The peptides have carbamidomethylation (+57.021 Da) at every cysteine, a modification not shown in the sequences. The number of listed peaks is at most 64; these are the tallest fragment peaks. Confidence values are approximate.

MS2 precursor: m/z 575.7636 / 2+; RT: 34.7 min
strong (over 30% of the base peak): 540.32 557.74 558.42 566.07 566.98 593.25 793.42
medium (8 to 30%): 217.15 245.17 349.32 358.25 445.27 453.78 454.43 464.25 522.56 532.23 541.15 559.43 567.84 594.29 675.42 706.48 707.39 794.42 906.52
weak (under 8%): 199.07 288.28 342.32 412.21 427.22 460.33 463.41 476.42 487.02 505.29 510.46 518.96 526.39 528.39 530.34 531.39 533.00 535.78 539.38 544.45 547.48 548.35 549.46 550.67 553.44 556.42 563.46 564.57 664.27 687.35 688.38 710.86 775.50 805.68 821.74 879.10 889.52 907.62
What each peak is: 349.32 [y3 +SSR]; 464.25 [y4 +D]; 593.25 [y5 +E]; 706.48 [y6 +L]; 793.42 [y7 +S]; 906.52 [y8 +L]; 453.78 [y8^2]; 245.17 [b2 +DE]; 358.25 [b3 +L]; 445.27 [b4 +S]; 558.42 [b5 +L]; 687.35 [b6 +E]; 775.50 [y7-H2O]; 427.22 [b4-H2O]; 540.32 [b5-H2O]; 217.15 [a2]; 530.34 [a5]; 566.98 [precursor-H2O^2]; 541.15 [b5-H2O isotope]; 559.43 [b5 isotope]; 594.29 [y5 isotope]; 707.39 [y6 isotope]; 794.42 [y7 isotope]; 907.62 [y8 isotope]
Sequences that fit:
#1 DELSLEDSSR (very strong)
PTMs: none
Molecular formula: C45H75N13O22
Theoretical neutral mass: 1149.5150 Da
Mass error: -2.0 ppm
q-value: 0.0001
Source protein: Stromal interaction molecule 2 (Stim2, P83093)
Residues: 628-637
Species: Mus musculus
Precursor neutral mass: 1149.513 Da
Order not shown by the fragments: D1-E2, S8-R10

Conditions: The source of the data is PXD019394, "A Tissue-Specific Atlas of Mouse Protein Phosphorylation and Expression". Species of origin: Mus musculus. Tissue protein extracts separated by SDS-PAGE (65 µg), gel slices digested in-gel with trypsin; phosphopeptides enriched by SCX fractionation and IMAC; LC-MS/MS on LTQ-Velos-Orbitrap. Experimental condition: run type: fraction series; material: brain; extract: whole proteome, in-gel tryptic digest; fraction: 5. Digestion enzyme: trypsin. Precursor fragmentation: CID. Fragment m/z values are accurate only to about 0.5.